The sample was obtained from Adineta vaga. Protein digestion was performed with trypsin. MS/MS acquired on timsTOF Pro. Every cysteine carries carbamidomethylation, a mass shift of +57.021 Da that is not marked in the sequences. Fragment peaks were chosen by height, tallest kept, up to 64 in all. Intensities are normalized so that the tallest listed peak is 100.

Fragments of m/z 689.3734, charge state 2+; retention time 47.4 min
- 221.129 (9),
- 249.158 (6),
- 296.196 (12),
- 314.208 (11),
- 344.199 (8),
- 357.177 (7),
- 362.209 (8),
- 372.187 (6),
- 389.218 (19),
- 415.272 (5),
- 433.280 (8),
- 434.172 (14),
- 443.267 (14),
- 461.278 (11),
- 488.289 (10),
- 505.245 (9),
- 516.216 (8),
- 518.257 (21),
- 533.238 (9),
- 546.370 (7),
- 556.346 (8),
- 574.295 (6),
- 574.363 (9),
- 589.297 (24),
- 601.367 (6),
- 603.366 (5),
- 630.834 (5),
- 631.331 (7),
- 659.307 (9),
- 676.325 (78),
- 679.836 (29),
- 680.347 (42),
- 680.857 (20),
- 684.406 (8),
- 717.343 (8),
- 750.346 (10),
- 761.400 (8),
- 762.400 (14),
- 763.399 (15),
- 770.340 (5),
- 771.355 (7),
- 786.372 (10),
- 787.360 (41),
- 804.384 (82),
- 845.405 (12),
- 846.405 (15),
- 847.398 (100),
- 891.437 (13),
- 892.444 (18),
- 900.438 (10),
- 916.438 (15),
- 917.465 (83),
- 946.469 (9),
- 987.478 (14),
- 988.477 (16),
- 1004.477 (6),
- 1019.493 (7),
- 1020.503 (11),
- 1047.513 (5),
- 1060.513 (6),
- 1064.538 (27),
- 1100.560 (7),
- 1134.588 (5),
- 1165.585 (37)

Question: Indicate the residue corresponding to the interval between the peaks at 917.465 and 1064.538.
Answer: A residue mass of 147.068, that of phenylalanine (F), matches the observed gap of 147.073.

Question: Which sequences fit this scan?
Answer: VLTFLQSAENQK
Posterior probability: 99%

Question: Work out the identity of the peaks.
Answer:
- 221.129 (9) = ?,
- 249.158 (6) = ?,
- 296.196 (12) = b(3)-H2O,
- 314.208 (11) = b(3),
- 344.199 (8) = internal-LTF-H2O,
- 357.177 (7) = ?,
- 362.209 (8) = internal-LTF,
- 372.187 (6) = y(3)-NH3,
- 389.218 (19) = y(3),
- 415.272 (5) = ?,
- 433.280 (8) = a(4),
- 434.172 (14) = ?,
- 443.267 (14) = b(4)-H2O,
- 461.278 (11) = b(4),
- 488.289 (10) = ?,
- 505.245 (9) = ?,
- 516.216 (8) = ?,
- 518.257 (21) = y(4),
- 533.238 (9) = ?,
- 546.370 (7) = a(5),
- 556.346 (8) = b(5)-H2O,
- 574.295 (6) = y(10)-H2O^2+,
- 574.363 (9) = b(5),
- 589.297 (24) = y(5),
- 601.367 (6) = ?,
- 603.366 (5) = ?,
- 630.834 (5) = y(11)-H2O^2+,
- 631.331 (7) = y(11)-NH3^2+,
- 659.307 (9) = y(6)-NH3,
- 676.325 (78) = y(6),
- 679.836 (29) = ?,
- 680.347 (42) = ?,
- 680.857 (20) = prec-NH3^2+,
- 684.406 (8) = b(6)-H2O,
- 717.343 (8) = ?,
- 750.346 (10) = ?,
- 761.400 (8) = ?,
- 762.400 (14) = ?,
- 763.399 (15) = ?,
- 770.340 (5) = ?,
- 771.355 (7) = ?,
- 786.372 (10) = y(7)-H2O,
- 787.360 (41) = y(7)-NH3,
- 804.384 (82) = y(7),
- 845.405 (12) = ?,
- 846.405 (15) = ?,
- 847.398 (100) = ?,
- 891.437 (13) = ?,
- 892.444 (18) = ?,
- 900.438 (10) = y(8)-NH3,
- 916.438 (15) = ?,
- 917.465 (83) = y(8),
- 946.469 (9) = ?,
- 987.478 (14) = ?,
- 988.477 (16) = ?,
- 1004.477 (6) = ?,
- 1019.493 (7) = ?,
- 1020.503 (11) = ?,
- 1047.513 (5) = y(9)-NH3,
- 1060.513 (6) = ?,
- 1064.538 (27) = y(9),
- 1100.560 (7) = ?,
- 1134.588 (5) = ?,
- 1165.585 (37) = y(10)

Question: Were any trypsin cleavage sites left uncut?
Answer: None were missed.

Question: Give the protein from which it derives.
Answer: Eukaryotic translation initiation factor 3 subunit M (XAT740_LOCUS38774, A0A815S9Y3, Adineta ricciae), residues 309 to 320; number of other genes with the same peptide: 2.

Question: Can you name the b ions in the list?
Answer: b3, b4 and b5.

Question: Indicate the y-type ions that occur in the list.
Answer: y3, y4, y5, y6, y7, y8, y9 and y10.